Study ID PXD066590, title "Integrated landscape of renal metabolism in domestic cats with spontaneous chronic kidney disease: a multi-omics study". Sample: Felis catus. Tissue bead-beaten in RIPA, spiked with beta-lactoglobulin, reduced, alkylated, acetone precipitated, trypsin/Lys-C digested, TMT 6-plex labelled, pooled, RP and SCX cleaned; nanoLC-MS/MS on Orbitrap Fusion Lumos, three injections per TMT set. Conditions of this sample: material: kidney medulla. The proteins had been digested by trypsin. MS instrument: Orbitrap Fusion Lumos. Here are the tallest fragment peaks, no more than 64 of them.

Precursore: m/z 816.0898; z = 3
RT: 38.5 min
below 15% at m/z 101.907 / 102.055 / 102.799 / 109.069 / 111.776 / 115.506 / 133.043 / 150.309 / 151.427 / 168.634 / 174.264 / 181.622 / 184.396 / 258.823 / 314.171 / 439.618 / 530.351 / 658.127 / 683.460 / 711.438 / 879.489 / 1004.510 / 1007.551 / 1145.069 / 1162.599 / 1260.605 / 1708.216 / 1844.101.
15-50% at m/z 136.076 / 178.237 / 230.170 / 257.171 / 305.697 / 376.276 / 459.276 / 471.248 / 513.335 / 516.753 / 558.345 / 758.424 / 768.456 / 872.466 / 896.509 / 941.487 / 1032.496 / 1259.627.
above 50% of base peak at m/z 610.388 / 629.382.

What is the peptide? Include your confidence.
[TMT6plex]-AASVAENC[Carbamidomethyl]INYQQGTPHK[TMT6plex] (99%)

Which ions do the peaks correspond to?
102.055 immonium E | 133.043 immonium C(cam) | 136.076 immonium Y | 230.170 cleaved tag | 257.171 y2^2+ | 305.697 y3^2+ | 376.276 y1 | 459.276 b3 | 513.335 y2 | 530.351 a4 | 558.345 b4 | 610.388 y3 | 629.382 b5 | 711.438 y4 | 758.424 b6 | 768.456 y5 | 872.466 b7 | 879.489 y6-17 | 896.509 y6 | 1004.510 a8 | 1007.551 y7-17 | 1032.496 b8 | 1259.627 b10